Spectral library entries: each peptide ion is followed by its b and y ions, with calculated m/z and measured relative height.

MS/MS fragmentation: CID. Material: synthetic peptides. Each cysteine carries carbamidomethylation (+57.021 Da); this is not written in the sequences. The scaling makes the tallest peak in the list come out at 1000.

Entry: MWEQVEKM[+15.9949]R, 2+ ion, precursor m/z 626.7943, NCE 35
{"mz": 175.12, "int": 7} "y1";
{"mz": 290.15, "int": 581} "y4^2+";
{"mz": 318.13, "int": 725} "b2";
{"mz": 322.15, "int": 147} "y2";
{"mz": 403.71, "int": 106} "y6^2+";
{"mz": 447.17, "int": 334} "b3";
{"mz": 450.25, "int": 607} "y3";
{"mz": 466.22, "int": 14} "b7^2+";
{"mz": 468.23, "int": 568} "y7^2+";
{"mz": 561.27, "int": 496} "y8^2+";
{"mz": 575.23, "int": 205} "b4";
{"mz": 579.29, "int": 775} "y4";
{"mz": 674.30, "int": 229} "b5";
{"mz": 678.36, "int": 537} "y5";
{"mz": 803.34, "int": 292} "b6";
{"mz": 806.42, "int": 729} "y6";
{"mz": 931.43, "int": 61} "b7";
{"mz": 935.46, "int": 1000} "y7";
{"mz": 1078.47, "int": 90} "b8";
{"mz": 1121.54, "int": 99} "y8"

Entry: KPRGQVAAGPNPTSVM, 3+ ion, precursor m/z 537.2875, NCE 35
{"mz": 191.63, "int": 1} "b3^2+";
{"mz": 220.14, "int": 1} "b4^2+";
{"mz": 226.15, "int": 1} "b2";
{"mz": 249.13, "int": 39} "y2";
{"mz": 284.17, "int": 1} "b5^2+";
{"mz": 333.71, "int": 4} "b6^2+";
{"mz": 336.16, "int": 11} "y3";
{"mz": 369.22, "int": 5} "b7^2+";
{"mz": 382.26, "int": 5} "b3";
{"mz": 404.74, "int": 13} "b8^2+";
{"mz": 433.25, "int": 3} "b9^2+";
{"mz": 437.21, "int": 4} "y4";
{"mz": 439.28, "int": 1} "b4";
{"mz": 481.78, "int": 962} "b10^2+";
{"mz": 538.80, "int": 1} "b11^2+";
{"mz": 567.34, "int": 1} "b5";
{"mz": 587.33, "int": 7} "b12^2+";
{"mz": 637.85, "int": 96} "b13^2+";
{"mz": 648.30, "int": 2} "y6";
{"mz": 666.40, "int": 4} "b6";
{"mz": 681.37, "int": 326} "b14^2+";
{"mz": 692.85, "int": 3} "y14^2+";
{"mz": 730.90, "int": 1000} "b15^2+";
{"mz": 737.44, "int": 5} "b7";
{"mz": 741.38, "int": 2} "y15^2+";
{"mz": 745.35, "int": 5} "y7";
{"mz": 802.38, "int": 5} "y8";
{"mz": 808.48, "int": 6} "b8";
{"mz": 865.50, "int": 1} "b9";
{"mz": 873.41, "int": 3} "y9";
{"mz": 944.45, "int": 1} "y10";
{"mz": 962.55, "int": 1} "b10"

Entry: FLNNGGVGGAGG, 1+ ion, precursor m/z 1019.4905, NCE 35
{"mz": 318.14, "int": 31} "y5";
{"mz": 375.20, "int": 24} "b3";
{"mz": 417.21, "int": 64} "y6";
{"mz": 474.23, "int": 198} "y7";
{"mz": 489.25, "int": 23} "b4";
{"mz": 531.25, "int": 364} "y8";
{"mz": 546.27, "int": 62} "b5";
{"mz": 603.29, "int": 80} "b6";
{"mz": 645.30, "int": 351} "y9";
{"mz": 702.36, "int": 440} "b7";
{"mz": 759.34, "int": 708} "y10";
{"mz": 759.38, "int": 708} "b8";
{"mz": 816.40, "int": 186} "b9";
{"mz": 872.42, "int": 57} "y11";
{"mz": 887.44, "int": 1000} "b10";
{"mz": 944.46, "int": 524} "b11"

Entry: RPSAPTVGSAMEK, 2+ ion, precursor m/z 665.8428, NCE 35
{"mz": 254.16, "int": 147} "b2";
{"mz": 276.16, "int": 212} "y2";
{"mz": 305.67, "int": 11} "b6^2+";
{"mz": 341.19, "int": 83} "b3";
{"mz": 355.20, "int": 32} "b7^2+";
{"mz": 361.18, "int": 9} "y7^2+";
{"mz": 383.71, "int": 167} "b8^2+";
{"mz": 407.20, "int": 255} "y3";
{"mz": 412.23, "int": 192} "b4";
{"mz": 427.23, "int": 98} "b9^2+";
{"mz": 460.23, "int": 13} "y9^2+";
{"mz": 462.75, "int": 94} "b10^2+";
{"mz": 478.23, "int": 212} "y4";
{"mz": 509.28, "int": 45} "b5";
{"mz": 528.27, "int": 59} "b11^2+";
{"mz": 565.27, "int": 229} "y5";
{"mz": 587.79, "int": 92} "y12^2+";
{"mz": 610.33, "int": 247} "b6";
{"mz": 622.29, "int": 470} "y6";
{"mz": 709.40, "int": 374} "b7";
{"mz": 721.35, "int": 156} "y7";
{"mz": 766.42, "int": 252} "b8";
{"mz": 822.40, "int": 51} "y8";
{"mz": 853.45, "int": 286} "b9";
{"mz": 919.46, "int": 181} "y9";
{"mz": 924.49, "int": 978} "b10";
{"mz": 990.49, "int": 82} "y10";
{"mz": 1055.53, "int": 1000} "b11";
{"mz": 1077.52, "int": 123} "y11";
{"mz": 1174.58, "int": 330} "y12";
{"mz": 1184.57, "int": 937} "b12"

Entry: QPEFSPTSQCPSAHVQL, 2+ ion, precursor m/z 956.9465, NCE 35
{"mz": 355.16, "int": 6} "b3";
{"mz": 359.23, "int": 30} "y3";
{"mz": 456.22, "int": 61} "y8^2+";
{"mz": 496.29, "int": 135} "y4";
{"mz": 502.23, "int": 56} "b4";
{"mz": 567.32, "int": 51} "y5";
{"mz": 589.26, "int": 70} "b5";
{"mz": 614.29, "int": 14} "y11^2+";
{"mz": 654.36, "int": 97} "y6";
{"mz": 662.82, "int": 328} "y12^2+";
{"mz": 686.31, "int": 616} "b6";
{"mz": 706.34, "int": 292} "y13^2+";
{"mz": 751.41, "int": 954} "y7";
{"mz": 777.84, "int": 74} "b14^2+";
{"mz": 779.87, "int": 251} "y14^2+";
{"mz": 787.36, "int": 19} "b7";
{"mz": 827.37, "int": 128} "b15^2+";
{"mz": 844.39, "int": 78} "y15^2+";
{"mz": 874.39, "int": 68} "b8";
{"mz": 891.40, "int": 99} "b16^2+";
{"mz": 911.44, "int": 644} "y8";
{"mz": 1002.45, "int": 49} "b9";
{"mz": 1039.50, "int": 143} "y9";
{"mz": 1126.53, "int": 369} "y10";
{"mz": 1162.48, "int": 50} "b10";
{"mz": 1227.58, "int": 61} "y11";
{"mz": 1259.54, "int": 7} "b11";
{"mz": 1324.63, "int": 1000} "y12";
{"mz": 1346.57, "int": 9} "b12";
{"mz": 1411.66, "int": 252} "y13";
{"mz": 1417.61, "int": 41} "b13";
{"mz": 1554.66, "int": 6} "b14";
{"mz": 1558.73, "int": 41} "y14";
{"mz": 1653.73, "int": 7} "b15";
{"mz": 1687.77, "int": 32} "y15"

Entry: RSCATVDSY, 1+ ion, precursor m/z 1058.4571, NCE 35
{"mz": 384.14, "int": 1} "y3";
{"mz": 404.17, "int": 4} "b3";
{"mz": 475.21, "int": 3} "b4";
{"mz": 483.21, "int": 3} "y4";
{"mz": 576.26, "int": 8} "b5";
{"mz": 584.26, "int": 2} "y5";
{"mz": 655.29, "int": 2} "y6";
{"mz": 675.32, "int": 31} "b6";
{"mz": 790.35, "int": 1000} "b7";
{"mz": 815.32, "int": 2} "y7";
{"mz": 877.38, "int": 28} "b8";
{"mz": 902.36, "int": 3} "y8"

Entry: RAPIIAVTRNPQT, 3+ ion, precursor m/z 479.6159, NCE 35
{"mz": 228.15, "int": 1} "b2";
{"mz": 248.12, "int": 5} "y2";
{"mz": 276.19, "int": 36} "b5^2+";
{"mz": 308.16, "int": 1} "y5^2+";
{"mz": 311.71, "int": 383} "b6^2+";
{"mz": 325.20, "int": 2} "b3";
{"mz": 345.18, "int": 215} "y3";
{"mz": 358.69, "int": 38} "y6^2+";
{"mz": 361.24, "int": 429} "b7^2+";
{"mz": 408.22, "int": 99} "y7^2+";
{"mz": 411.76, "int": 537} "b8^2+";
{"mz": 438.28, "int": 113} "b4";
{"mz": 443.74, "int": 51} "y8^2+";
{"mz": 459.22, "int": 135} "y4";
{"mz": 489.81, "int": 470} "b9^2+";
{"mz": 500.28, "int": 5} "y9^2+";
{"mz": 546.84, "int": 846} "b10^2+";
{"mz": 551.37, "int": 234} "b5";
{"mz": 595.36, "int": 68} "b11^2+";
{"mz": 615.32, "int": 112} "y5";
{"mz": 622.40, "int": 397} "b6";
{"mz": 640.87, "int": 1} "y12^2+";
{"mz": 659.39, "int": 1000} "b12^2+";
{"mz": 716.37, "int": 257} "y6";
{"mz": 721.47, "int": 68} "b7";
{"mz": 815.44, "int": 40} "y7";
{"mz": 822.52, "int": 3} "b8";
{"mz": 886.47, "int": 14} "y8"

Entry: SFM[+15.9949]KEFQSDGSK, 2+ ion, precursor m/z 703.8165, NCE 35
{"mz": 234.14, "int": 19} "y2";
{"mz": 235.11, "int": 45} "b2";
{"mz": 291.17, "int": 446} "y3";
{"mz": 311.15, "int": 6} "y6^2+";
{"mz": 382.14, "int": 140} "b3";
{"mz": 406.19, "int": 103} "y4";
{"mz": 449.20, "int": 3} "y8^2+";
{"mz": 493.23, "int": 429} "y5";
{"mz": 501.22, "int": 14} "b8^2+";
{"mz": 510.24, "int": 74} "b4";
{"mz": 513.25, "int": 89} "y9^2+";
{"mz": 586.77, "int": 1000} "y10^2+";
{"mz": 587.25, "int": 1000} "b10^2+";
{"mz": 621.28, "int": 332} "y6";
{"mz": 639.28, "int": 246} "b5";
{"mz": 660.30, "int": 99} "y11^2+";
{"mz": 768.35, "int": 759} "y7";
{"mz": 786.35, "int": 132} "b6";
{"mz": 897.39, "int": 992} "y8";
{"mz": 914.41, "int": 178} "b7";
{"mz": 1001.44, "int": 44} "b8";
{"mz": 1025.49, "int": 581} "y9";
{"mz": 1116.47, "int": 544} "b9";
{"mz": 1172.53, "int": 104} "y10";
{"mz": 1173.49, "int": 62} "b10";
{"mz": 1260.52, "int": 70} "b11"

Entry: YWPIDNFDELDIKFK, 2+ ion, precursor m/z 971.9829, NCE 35
{"mz": 294.18, "int": 14} "y2";
{"mz": 350.15, "int": 40} "b2";
{"mz": 422.28, "int": 32} "y3";
{"mz": 446.76, "int": 9} "y7^2+";
{"mz": 447.20, "int": 3} "b3";
{"mz": 504.27, "int": 6} "y8^2+";
{"mz": 535.36, "int": 68} "y4";
{"mz": 560.29, "int": 11} "b4";
{"mz": 650.39, "int": 29} "y5";
{"mz": 675.31, "int": 26} "b5";
{"mz": 692.34, "int": 14} "y11^2+";
{"mz": 763.47, "int": 10} "y6";
{"mz": 789.36, "int": 33} "b6";
{"mz": 797.41, "int": 1000} "y13^2+";
{"mz": 825.40, "int": 29} "b13^2+";
{"mz": 890.45, "int": 50} "y14^2+";
{"mz": 892.51, "int": 66} "y7";
{"mz": 898.93, "int": 15} "b14^2+";
{"mz": 936.43, "int": 51} "b7";
{"mz": 1007.54, "int": 31} "y8";
{"mz": 1051.45, "int": 12} "b8";
{"mz": 1154.61, "int": 31} "y9";
{"mz": 1180.49, "int": 14} "b9";
{"mz": 1268.65, "int": 88} "y10";
{"mz": 1293.58, "int": 7} "b10";
{"mz": 1383.68, "int": 72} "y11";
{"mz": 1408.61, "int": 26} "b11";
{"mz": 1496.76, "int": 15} "y12";
{"mz": 1521.69, "int": 32} "b12";
{"mz": 1593.82, "int": 172} "y13";
{"mz": 1649.78, "int": 6} "b13";
{"mz": 1779.90, "int": 5} "y14";
{"mz": 1796.85, "int": 5} "b14"

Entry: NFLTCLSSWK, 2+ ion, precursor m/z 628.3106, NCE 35
{"mz": 262.12, "int": 307} "b2";
{"mz": 333.19, "int": 73} "y2";
{"mz": 375.20, "int": 487} "b3";
{"mz": 420.22, "int": 296} "y3";
{"mz": 441.21, "int": 17} "y7^2+";
{"mz": 476.25, "int": 206} "b4";
{"mz": 507.26, "int": 591} "y4";
{"mz": 571.29, "int": 198} "y9^2+";
{"mz": 620.34, "int": 323} "y5";
{"mz": 636.28, "int": 34} "b5";
{"mz": 749.37, "int": 254} "b6";
{"mz": 780.37, "int": 432} "y6";
{"mz": 836.40, "int": 118} "b7";
{"mz": 881.42, "int": 974} "y7";
{"mz": 923.43, "int": 37} "b8";
{"mz": 994.50, "int": 1000} "y8";
{"mz": 1109.51, "int": 58} "b9";
{"mz": 1141.57, "int": 9} "y9"

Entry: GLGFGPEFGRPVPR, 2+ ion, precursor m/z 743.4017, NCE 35
{"mz": 228.13, "int": 44} "b3";
{"mz": 272.17, "int": 201} "y2";
{"mz": 371.24, "int": 41} "y3";
{"mz": 375.20, "int": 59} "b4";
{"mz": 414.75, "int": 586} "y7^2+";
{"mz": 432.22, "int": 47} "b5";
{"mz": 468.29, "int": 1000} "y4";
{"mz": 479.27, "int": 20} "y8^2+";
{"mz": 509.76, "int": 42} "b10^2+";
{"mz": 527.79, "int": 309} "y9^2+";
{"mz": 529.28, "int": 50} "b6";
{"mz": 556.30, "int": 398} "y10^2+";
{"mz": 558.29, "int": 24} "b11^2+";
{"mz": 607.82, "int": 88} "b12^2+";
{"mz": 624.39, "int": 60} "y5";
{"mz": 629.84, "int": 234} "y11^2+";
{"mz": 656.35, "int": 56} "b13^2+";
{"mz": 658.32, "int": 640} "b7";
{"mz": 658.35, "int": 640} "y12^2+";
{"mz": 681.42, "int": 144} "y6";
{"mz": 714.89, "int": 231} "y13^2+";
{"mz": 805.39, "int": 59} "b8";
{"mz": 828.48, "int": 780} "y7";
{"mz": 862.41, "int": 9} "b9";
{"mz": 957.53, "int": 46} "y8";
{"mz": 1018.51, "int": 699} "b10";
{"mz": 1054.58, "int": 53} "y9";
{"mz": 1111.60, "int": 125} "y10";
{"mz": 1115.56, "int": 19} "b11";
{"mz": 1214.63, "int": 483} "b12";
{"mz": 1258.67, "int": 18} "y11";
{"mz": 1311.68, "int": 160} "b13";
{"mz": 1315.69, "int": 10} "y12";
{"mz": 1428.77, "int": 2} "y13"

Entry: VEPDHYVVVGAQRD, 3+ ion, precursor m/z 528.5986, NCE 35
{"mz": 209.61, "int": 3} "y3^2+";
{"mz": 229.12, "int": 106} "b2";
{"mz": 245.12, "int": 34} "y4^2+";
{"mz": 273.64, "int": 19} "y5^2+";
{"mz": 290.15, "int": 22} "y2";
{"mz": 323.17, "int": 144} "y6^2+";
{"mz": 326.17, "int": 5} "b3";
{"mz": 371.16, "int": 17} "b6^2+";
{"mz": 372.70, "int": 44} "y7^2+";
{"mz": 418.20, "int": 79} "y3";
{"mz": 420.70, "int": 94} "b7^2+";
{"mz": 422.24, "int": 11} "y8^2+";
{"mz": 441.20, "int": 19} "b4";
{"mz": 470.23, "int": 310} "b8^2+";
{"mz": 489.24, "int": 113} "y4";
{"mz": 519.77, "int": 341} "b9^2+";
{"mz": 546.26, "int": 446} "y5";
{"mz": 548.28, "int": 60} "b10^2+";
{"mz": 572.30, "int": 14} "y10^2+";
{"mz": 578.26, "int": 11} "b5";
{"mz": 583.80, "int": 59} "b11^2+";
{"mz": 629.81, "int": 12} "y11^2+";
{"mz": 645.33, "int": 115} "y6";
{"mz": 678.34, "int": 1000} "y12^2+";
{"mz": 725.88, "int": 77} "b13^2+";
{"mz": 741.32, "int": 17} "b6";
{"mz": 742.86, "int": 18} "y13^2+";
{"mz": 744.40, "int": 41} "y7";
{"mz": 840.39, "int": 64} "b7";
{"mz": 843.47, "int": 7} "y8";
{"mz": 939.46, "int": 155} "b8";
{"mz": 1006.53, "int": 1} "y9";
{"mz": 1038.53, "int": 20} "b9";
{"mz": 1095.55, "int": 3} "b10"